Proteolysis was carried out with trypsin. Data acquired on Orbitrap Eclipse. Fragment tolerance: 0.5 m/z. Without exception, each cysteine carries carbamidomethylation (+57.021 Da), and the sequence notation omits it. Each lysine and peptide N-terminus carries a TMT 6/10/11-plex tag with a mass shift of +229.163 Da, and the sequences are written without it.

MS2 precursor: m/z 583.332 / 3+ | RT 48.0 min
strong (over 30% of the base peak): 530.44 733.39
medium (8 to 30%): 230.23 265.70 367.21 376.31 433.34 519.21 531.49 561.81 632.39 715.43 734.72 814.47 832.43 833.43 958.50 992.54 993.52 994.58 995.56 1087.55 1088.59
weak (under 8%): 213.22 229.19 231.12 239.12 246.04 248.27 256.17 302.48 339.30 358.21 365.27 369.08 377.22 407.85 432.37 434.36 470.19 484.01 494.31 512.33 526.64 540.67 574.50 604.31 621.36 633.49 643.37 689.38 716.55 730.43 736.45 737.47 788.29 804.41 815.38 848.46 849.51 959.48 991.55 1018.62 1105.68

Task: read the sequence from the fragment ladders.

Precursor neutral mass is 1746.974 Da (m/z 583.332, charge state 3+).

y series, C-terminal residue first, counted from water plus a proton (19.018):
y1 376.31: +357.29 = K(+229.16)
y2 433.34: +57.03 = G
y3 530.44: +97.10 = P
y4 643.37: +112.93 = L/I
y5 730.43: +87.06 = S
The whole peptide (MH+) lies 1017.55 above the last y ion, matching a stretch that the mass alone does not identify

The b ladder begins at 1.007 (a proton) and is read from the N-terminus:
b2 519.21: +518.20 = tentatively C(+57.02) + E, after taking off the terminal +229.16, order unknown
b3 632.39: +113.18 = L/I
b4 733.39: +101.00 = T
b5 832.43: +99.04 = V
b6 1018.62: +186.19 = W
b7 1105.68: +87.06 = S

From these steps alone: (518.20 Da)LTVWSLPGK. Leu and Ile weigh the same, so both are written L.

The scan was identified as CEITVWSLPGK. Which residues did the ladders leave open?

518.20: (tmt)-C(cam)E, 518.236 by calculation
Its calculated mass is 1746.974 Da, and the precursor gives 1746.974.

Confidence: 99%
Annotated peaks:
y3^2 265.70
b4^2 367.21
y1 376.31
y1 iso1 377.22
y2 433.34
y2 iso1 434.36
y3-H2O 512.33
b2 519.21
y3 530.44
y3 iso1 531.49
a3 604.31
b3 632.39
b3 iso1 633.49
y4 643.37
b4-H2O 715.43
b4-H2O iso1 716.55
y5 730.43
b4 733.39
b5-H2O 814.47
b5-H2O iso1 815.38
b5 832.43
b5 iso1 833.43
b6 1018.62
b7-H2O 1087.55
b7-H2O iso1 1088.59
b7 1105.68